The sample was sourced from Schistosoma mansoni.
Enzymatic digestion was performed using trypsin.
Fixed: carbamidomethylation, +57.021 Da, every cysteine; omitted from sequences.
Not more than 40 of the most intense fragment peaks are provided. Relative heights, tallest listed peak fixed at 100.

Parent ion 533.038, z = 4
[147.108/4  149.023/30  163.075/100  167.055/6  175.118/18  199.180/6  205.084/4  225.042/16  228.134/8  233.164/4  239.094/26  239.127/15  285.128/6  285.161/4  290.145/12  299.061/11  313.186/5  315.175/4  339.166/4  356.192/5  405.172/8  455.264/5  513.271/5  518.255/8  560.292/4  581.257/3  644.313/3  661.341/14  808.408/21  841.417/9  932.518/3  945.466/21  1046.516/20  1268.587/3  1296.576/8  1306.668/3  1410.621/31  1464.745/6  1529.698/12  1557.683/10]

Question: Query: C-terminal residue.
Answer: Arginine (R)

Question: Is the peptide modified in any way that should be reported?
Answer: No, none.

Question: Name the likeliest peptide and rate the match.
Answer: VQGVAIPSAFLTHFTTFHR
Reliability: very high, 98%

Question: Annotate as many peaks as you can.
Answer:
808.41: y6
945.47: y7
1046.52: y8
175.12: y1
661.34: y5
228.13: b2
1464.75: y12
356.19: internal QGVA
455.26: b5
560.29: y4
644.31: y5-17
1306.67: y10

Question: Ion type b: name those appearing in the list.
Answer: b2 and b5.